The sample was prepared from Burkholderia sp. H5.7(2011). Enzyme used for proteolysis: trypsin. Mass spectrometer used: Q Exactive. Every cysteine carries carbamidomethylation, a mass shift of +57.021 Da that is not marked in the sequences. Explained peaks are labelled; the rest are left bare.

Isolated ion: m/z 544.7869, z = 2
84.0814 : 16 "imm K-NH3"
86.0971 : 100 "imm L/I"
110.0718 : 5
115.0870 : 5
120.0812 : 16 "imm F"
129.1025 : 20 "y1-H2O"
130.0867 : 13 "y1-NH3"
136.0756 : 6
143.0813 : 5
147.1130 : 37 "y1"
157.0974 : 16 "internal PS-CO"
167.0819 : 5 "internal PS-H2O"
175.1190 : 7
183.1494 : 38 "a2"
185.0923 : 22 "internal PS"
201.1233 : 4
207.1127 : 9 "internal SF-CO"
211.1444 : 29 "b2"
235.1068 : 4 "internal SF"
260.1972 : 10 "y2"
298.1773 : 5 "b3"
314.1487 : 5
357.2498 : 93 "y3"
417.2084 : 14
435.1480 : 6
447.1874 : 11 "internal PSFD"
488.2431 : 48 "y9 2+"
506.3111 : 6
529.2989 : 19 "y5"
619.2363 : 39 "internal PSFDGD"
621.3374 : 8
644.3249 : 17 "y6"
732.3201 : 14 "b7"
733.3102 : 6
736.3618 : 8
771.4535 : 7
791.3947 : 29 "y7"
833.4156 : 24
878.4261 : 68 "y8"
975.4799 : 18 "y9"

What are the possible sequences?
1. LPSFDGDPLK: firm, 99%

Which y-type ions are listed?
y1, y2, y3, y5, y6, y7, y8 and y9.